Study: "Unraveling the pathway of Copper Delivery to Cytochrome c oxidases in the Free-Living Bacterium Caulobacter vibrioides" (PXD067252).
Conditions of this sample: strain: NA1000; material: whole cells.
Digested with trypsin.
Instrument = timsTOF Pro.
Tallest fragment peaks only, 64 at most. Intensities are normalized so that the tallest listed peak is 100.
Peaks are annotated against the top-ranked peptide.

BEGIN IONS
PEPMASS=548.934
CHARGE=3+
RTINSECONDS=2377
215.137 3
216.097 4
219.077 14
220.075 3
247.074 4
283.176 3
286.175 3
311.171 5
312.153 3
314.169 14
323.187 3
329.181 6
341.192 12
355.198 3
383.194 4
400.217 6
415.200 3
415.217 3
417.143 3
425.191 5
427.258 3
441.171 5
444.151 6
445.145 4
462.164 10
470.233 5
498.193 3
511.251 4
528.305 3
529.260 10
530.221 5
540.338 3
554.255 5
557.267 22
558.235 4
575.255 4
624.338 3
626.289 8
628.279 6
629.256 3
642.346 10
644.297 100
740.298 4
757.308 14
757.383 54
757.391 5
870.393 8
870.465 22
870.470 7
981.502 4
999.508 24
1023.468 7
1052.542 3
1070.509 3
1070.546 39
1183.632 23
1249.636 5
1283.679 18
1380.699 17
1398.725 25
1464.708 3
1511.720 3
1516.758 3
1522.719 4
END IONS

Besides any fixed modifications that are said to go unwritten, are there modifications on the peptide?
No, nothing to report.

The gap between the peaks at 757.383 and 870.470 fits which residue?
The separation is 113.087, consistent with leucine or isoleucine (L/I) at residue mass 113.084.

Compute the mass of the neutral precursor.
From (m/z − 1.00728) × 3 we get 1643.780 Da.

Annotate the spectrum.
- 215.137: TL internal
- 216.097: NT internal
- 219.077: a2+
- 247.074: b2+
- 286.175: TLA internal
- 311.171: NTL-H2O internal
- 314.169: LAE internal
- 329.181: NTL internal
- 341.192: y3+
- 400.217: NTLA internal
- 415.217: TLAE internal
- 441.171: SSEH internal
- 444.151: b4-H2O+
- 462.164: b4+
- 470.233: y4+
- 557.267: y5+
- 626.289: y6-H2O+
- 628.279: b6-H2O+
- 629.256: b6-NH3+
- 644.297: y6+
- 757.383: y7+
- 870.393: b8-H2O+
- 870.470: y8+
- 981.502: y9-H2O+
- 999.508: y9+
- 1052.542: y10-H2O+
- 1070.509: b10-H2O+
- 1070.546: y10+
- 1183.632: y11+
- 1380.699: y13-H2O+
- 1398.725: y13+

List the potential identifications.
DMNTLAEILSSEHGK
Match confidence: very high, 99%
Other possibilities: nothing close

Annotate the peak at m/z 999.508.
Assignment for m/z 999.508: y9+, i.e. the last 9 residues (EILSSEHGK), charge 1+.

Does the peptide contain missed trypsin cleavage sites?
No missed sites.